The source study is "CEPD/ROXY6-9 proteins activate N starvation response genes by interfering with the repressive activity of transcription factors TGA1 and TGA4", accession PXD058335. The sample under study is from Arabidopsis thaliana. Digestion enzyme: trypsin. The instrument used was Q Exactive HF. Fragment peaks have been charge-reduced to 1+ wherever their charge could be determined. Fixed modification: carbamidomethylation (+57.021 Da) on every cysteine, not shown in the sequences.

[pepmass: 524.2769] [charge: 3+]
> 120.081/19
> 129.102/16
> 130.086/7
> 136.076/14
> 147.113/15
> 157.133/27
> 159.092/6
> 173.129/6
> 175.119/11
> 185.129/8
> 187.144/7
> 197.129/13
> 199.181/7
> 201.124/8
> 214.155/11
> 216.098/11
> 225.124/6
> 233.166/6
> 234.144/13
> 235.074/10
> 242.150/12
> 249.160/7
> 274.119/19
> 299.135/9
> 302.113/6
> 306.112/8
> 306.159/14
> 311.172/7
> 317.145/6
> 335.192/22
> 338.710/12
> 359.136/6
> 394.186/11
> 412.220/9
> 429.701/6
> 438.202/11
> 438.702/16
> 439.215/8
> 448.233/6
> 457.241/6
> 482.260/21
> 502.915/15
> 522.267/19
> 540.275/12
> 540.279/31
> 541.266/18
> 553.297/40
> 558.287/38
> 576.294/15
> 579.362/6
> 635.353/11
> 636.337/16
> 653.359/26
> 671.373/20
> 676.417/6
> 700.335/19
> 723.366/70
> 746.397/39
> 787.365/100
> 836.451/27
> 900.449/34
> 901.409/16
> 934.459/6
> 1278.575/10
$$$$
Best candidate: QLSQTLISM(+15.99)AFTSK
Confidence: 99%
Modifications: oxidation on M9 | Elemental formula: C68H115N17O23S | Calculated monoisotopic mass: 1569.8072 Da | Error: +1.0 ppm | Intensity explained: 65% | Backbone bonds with an ion: 11 of 13 | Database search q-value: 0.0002
Fragment matches: 120.081 (immonium F); 129.102 (y1-H2O+); 130.086 (y1-NH3+); 147.113 (y1+); 159.092 (y3-H2O++); 173.129 (LS-CO internal); 201.124 (LS internal); 214.155 (a2+); 216.098 (SQ internal); 225.124 (b2-NH3+); 234.144 (y2+); 235.074 (SM(+15.99) internal); 242.150 (b2+); 299.135 (SQT-H2O internal); 306.112 (SM(+15.99)A internal); 311.172 (b3-H2O+); 317.145 (SQT internal); 335.192 (y3+); 394.186 (y7++); 457.241 (b4+); 482.260 (y4+); 540.279 (b5-H2O+); 541.266 (b5-NH3+); 553.297 (y5+); 558.287 (b5+); 636.337 (y6-CH4SO+); 653.359 (b6-H2O+); 671.373 (b6+); 700.335 (y6+); 723.366 (y7-CH4SO+); 787.365 (y7+); 836.451 (y8-CH4SO+); 900.449 (y8+)